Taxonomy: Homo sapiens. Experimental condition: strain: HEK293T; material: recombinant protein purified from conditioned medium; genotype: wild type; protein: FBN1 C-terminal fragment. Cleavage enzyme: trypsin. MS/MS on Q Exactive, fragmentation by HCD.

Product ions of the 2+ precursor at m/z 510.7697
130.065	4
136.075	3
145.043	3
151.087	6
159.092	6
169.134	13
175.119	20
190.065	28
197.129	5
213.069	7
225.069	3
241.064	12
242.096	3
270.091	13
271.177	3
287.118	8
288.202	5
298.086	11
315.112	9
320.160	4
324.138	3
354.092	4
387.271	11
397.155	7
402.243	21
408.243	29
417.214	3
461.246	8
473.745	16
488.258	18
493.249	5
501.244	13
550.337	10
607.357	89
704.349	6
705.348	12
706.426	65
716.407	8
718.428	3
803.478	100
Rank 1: [Carbamidomethyl]-C[Carbamidomethyl]PVGYVLR 0.90
PTMs: carbamidomethylation on the N-terminus and carbamidomethylation on C1 | Formula: C45H73N13O12S | Monoisotopic mass: 1019.5222 Da | Backbone bonds with an ion: 7 of 7 | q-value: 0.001 | Measured neutral mass: 1019.525 Da | Order not shown by the fragments: none
Peak assignments:
- 136.075: imm(Y)
- 169.134: PV-CO internal
- 175.119: y1
- 190.065: a1
- 197.129: PV internal
- 271.177: y2-NH3
- 287.118: a2
- 288.202: y2
- 315.112: b2
- 320.160: VGY internal
- 387.271: y3
- 402.243: y7^2+
- 417.214: PVGY internal
- 550.337: y4
- 607.357: y5
- 706.426: y6
- 803.478: y7